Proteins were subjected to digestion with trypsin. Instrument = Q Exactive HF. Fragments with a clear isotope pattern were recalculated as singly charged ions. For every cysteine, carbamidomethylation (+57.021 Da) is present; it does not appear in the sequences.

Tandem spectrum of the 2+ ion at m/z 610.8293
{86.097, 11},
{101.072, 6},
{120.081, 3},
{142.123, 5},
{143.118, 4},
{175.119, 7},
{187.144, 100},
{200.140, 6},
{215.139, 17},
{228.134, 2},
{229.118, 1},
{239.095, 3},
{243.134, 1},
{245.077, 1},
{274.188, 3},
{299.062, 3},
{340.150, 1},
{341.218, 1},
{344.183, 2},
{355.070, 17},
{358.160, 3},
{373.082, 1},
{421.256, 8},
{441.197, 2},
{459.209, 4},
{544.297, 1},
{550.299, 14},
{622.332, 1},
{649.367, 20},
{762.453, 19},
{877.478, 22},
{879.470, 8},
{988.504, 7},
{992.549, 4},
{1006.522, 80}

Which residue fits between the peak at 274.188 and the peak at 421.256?
Gap of 147.068 observed, consistent with residue mass 147.068 for phenylalanine (F).

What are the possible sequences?
TIEDLVEFVR
ID confidence: 0.99

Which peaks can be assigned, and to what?
175.119 y1+, 274.188 y2+, 421.256 y3+, 550.299 y4+, 649.367 y5+, 762.453 y6+, 877.478 y7+, 1006.522 y8+, 215.139 b2+, 344.183 b3+, 459.209 b4+, 988.504 y8-H2O+, 441.197 b4-H2O+, 187.144 a2+, 229.118 int DL, 243.134 int IE, 245.077 int ED, 340.150 int IED-H2O, 358.160 int IED, 86.097 imm(L/I), 120.081 imm(F)

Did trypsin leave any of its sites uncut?
It has none.

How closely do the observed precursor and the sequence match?
That is an error of -0.7 ppm, since the calculated m/z is 610.8297.

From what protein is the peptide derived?
Protein disulfide-isomerase (BJF96_g7516, A0AA45AJ22), residues 454 to 463.